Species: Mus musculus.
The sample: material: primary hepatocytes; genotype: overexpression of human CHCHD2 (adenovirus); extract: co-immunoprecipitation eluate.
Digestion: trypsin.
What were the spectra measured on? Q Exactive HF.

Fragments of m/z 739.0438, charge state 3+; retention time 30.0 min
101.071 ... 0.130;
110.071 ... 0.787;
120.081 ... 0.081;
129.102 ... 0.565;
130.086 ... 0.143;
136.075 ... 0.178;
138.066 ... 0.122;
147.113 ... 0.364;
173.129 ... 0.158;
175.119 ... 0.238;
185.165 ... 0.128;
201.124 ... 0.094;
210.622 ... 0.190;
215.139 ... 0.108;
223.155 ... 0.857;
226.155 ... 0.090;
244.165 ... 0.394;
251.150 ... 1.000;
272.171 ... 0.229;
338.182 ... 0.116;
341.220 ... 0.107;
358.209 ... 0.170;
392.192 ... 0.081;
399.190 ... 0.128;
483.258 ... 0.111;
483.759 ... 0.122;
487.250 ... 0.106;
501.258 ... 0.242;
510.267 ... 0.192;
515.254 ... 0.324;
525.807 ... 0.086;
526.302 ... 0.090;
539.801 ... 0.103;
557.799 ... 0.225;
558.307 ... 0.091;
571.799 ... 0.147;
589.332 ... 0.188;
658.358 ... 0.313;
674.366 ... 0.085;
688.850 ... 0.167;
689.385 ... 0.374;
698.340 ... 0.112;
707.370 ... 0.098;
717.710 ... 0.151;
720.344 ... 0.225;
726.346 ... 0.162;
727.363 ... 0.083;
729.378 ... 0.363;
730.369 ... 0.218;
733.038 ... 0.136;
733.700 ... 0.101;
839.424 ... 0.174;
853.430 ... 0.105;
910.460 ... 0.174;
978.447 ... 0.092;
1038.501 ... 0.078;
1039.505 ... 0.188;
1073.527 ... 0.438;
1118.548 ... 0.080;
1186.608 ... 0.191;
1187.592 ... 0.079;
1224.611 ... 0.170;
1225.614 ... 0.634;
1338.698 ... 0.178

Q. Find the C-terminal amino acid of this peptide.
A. Arginine (R).

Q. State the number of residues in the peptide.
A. Its length is 18 residues.

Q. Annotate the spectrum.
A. 175.119 is y1 +R | 338.182 is y2 +Y | 510.267 is y4 +TA | 726.346 is y6 +TD | 839.424 is y7 +I | 910.460 is y8 +A | 1073.527 is y9 +Y | 1186.608 is y10 +I | 698.340 is b5 | 515.254 is b8 2+ +PPH | 571.799 is b9 2+ +I | 688.850 is b11 2+ +YA | 853.430 is b14 2+ +ITD | 392.192 is y3-NH3 | 717.710 is parent-CH4SO 3+ | 733.038 is parent-H2O 3+ | 110.071 is immonium H | 136.075 is immonium Y

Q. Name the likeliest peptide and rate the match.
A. KRHEM[+15.9949]PPHIYAITDTAYR, 0.99

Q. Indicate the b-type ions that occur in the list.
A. b5, b8, b9, b11 and b14.

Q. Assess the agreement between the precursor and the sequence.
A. The error is +4.1 ppm, given a calculated m/z of 739.0407.

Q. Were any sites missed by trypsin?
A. 2, namely after K1 and R2.